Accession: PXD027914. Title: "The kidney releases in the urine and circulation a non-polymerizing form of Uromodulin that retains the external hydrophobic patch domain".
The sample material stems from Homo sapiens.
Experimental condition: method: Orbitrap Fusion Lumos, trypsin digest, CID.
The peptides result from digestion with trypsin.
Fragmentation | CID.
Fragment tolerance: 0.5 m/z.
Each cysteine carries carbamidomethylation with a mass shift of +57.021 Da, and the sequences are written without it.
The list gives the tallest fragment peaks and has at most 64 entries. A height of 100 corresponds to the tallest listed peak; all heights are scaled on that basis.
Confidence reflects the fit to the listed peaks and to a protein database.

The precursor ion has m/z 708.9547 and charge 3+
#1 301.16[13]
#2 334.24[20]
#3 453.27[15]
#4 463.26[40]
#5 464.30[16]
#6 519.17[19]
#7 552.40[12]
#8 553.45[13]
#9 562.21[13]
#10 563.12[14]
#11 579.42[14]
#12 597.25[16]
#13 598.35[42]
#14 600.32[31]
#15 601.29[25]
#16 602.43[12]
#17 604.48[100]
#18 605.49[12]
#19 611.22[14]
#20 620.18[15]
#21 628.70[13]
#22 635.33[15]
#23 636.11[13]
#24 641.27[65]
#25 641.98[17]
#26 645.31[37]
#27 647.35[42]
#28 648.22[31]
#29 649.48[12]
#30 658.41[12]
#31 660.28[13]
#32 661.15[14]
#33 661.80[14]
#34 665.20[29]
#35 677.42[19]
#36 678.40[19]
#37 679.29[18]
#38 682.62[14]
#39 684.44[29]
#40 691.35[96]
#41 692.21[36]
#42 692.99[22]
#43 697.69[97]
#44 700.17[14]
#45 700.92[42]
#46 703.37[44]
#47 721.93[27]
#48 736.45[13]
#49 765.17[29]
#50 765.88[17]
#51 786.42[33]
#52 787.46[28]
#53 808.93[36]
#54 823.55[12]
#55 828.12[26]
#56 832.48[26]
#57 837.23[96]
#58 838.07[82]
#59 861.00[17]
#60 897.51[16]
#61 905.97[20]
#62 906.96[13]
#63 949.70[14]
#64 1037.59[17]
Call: unknown
Precursor neutral mass: 2123.842 Da